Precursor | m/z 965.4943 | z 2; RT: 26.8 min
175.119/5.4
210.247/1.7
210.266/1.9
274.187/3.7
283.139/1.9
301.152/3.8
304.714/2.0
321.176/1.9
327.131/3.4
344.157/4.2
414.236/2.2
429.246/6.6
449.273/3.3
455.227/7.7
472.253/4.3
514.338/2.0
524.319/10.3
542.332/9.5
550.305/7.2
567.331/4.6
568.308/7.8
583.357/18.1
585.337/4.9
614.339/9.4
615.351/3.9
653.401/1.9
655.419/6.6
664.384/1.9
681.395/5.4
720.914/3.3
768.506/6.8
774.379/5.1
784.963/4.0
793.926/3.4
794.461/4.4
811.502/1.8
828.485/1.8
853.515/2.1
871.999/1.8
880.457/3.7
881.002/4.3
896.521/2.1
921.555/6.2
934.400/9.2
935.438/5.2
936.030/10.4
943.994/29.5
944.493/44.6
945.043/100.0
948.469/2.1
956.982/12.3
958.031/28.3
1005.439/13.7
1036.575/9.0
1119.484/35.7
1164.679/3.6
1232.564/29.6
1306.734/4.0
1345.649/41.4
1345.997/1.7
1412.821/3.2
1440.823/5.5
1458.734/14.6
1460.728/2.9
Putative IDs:
#1 K[Carbamyl]GDKILLNAC[Carbamidomethyl]C[Carbamidomethyl]PGWVR (70%)
#2 [Carbamyl]-KGDKILLNAC[Carbamidomethyl]C[Carbamidomethyl]PGWVR (15%)
Taxon: Homo sapiens; Observed mass: 1928.974 Da
Assigned peaks (top candidate): 175.119 = y1; 274.187 = y2; 301.152 = internal GDK; 327.131 = b3-NH3; 344.157 = b3; 414.236 = internal GDKI; 455.227 = b4-NH3; 472.253 = b4; 567.331 = b5-H2O; 568.308 = b5-NH3; 585.337 = b5; 614.339 = y5; 681.395 = b6-NH3; 774.379 = y6; 793.926 = y13++; 811.502 = b7; 934.400 = y7; 956.982 = parent-NH3++; 1005.439 = y8; 1119.484 = y9; 1232.564 = y10; 1345.649 = y11; 1458.734 = y12

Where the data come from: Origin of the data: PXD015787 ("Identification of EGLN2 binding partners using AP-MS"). Biological source: Homo sapiens. The sample: material: cell lysate GST pull-down; extract: GST affinity purification, tryptic peptides. The digesting enzyme was trypsin. Instrument: Q Exactive (fragmentation by HCD).